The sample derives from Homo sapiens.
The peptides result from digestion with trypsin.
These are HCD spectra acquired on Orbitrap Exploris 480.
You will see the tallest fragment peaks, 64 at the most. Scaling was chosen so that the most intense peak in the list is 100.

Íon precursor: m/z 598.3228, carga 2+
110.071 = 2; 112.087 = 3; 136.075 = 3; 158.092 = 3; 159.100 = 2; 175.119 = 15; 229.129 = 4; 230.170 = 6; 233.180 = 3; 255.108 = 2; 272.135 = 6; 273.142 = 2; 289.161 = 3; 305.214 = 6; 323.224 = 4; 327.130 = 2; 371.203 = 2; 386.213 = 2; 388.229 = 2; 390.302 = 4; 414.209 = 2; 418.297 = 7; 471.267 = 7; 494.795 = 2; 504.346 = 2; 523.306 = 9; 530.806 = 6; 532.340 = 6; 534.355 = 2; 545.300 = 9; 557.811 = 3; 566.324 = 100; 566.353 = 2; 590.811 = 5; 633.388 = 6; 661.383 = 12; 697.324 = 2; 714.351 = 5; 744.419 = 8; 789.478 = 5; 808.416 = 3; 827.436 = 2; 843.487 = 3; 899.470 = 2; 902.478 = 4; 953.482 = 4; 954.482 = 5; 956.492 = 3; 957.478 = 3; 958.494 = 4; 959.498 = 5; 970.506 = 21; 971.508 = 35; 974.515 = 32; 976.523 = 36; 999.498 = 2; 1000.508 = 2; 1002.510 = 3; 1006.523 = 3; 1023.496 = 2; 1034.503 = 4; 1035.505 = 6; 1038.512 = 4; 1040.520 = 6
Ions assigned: Imm-R-NH3 (112.087), y1-NH3 (158.092), y1 (175.119), y2-NH3 (272.135), y2 (289.161), intact tag (305.214), y3-NH3 (371.203), y3 (388.229), a1 (390.302), b1 (418.297), y4-CH4SO (471.267), a2 (504.346), b2 (532.340), prec-CH4SO++ (566.324), a3 (633.388), b3 (661.383), y6-CH4SO (714.351), b4-CH4SO (744.419), b4 (808.416), b5-CH4SO (843.487)
Shortlist:
- [TMTpro]-INEM[Oxidation]VNR | near certain, 99%
PTMs: a TMTpro tag on the N-terminus and oxidation on M4
Chemical formula: C43[13C]7H87N13[15N]2O16S
Mass error: -3.4 ppm
Matched intensity: 43%
Bond coverage: 6 of 6
Taxon: Homo sapiens
Observed mass: 1194.631 Da
Residues whose order the peaks leave open: none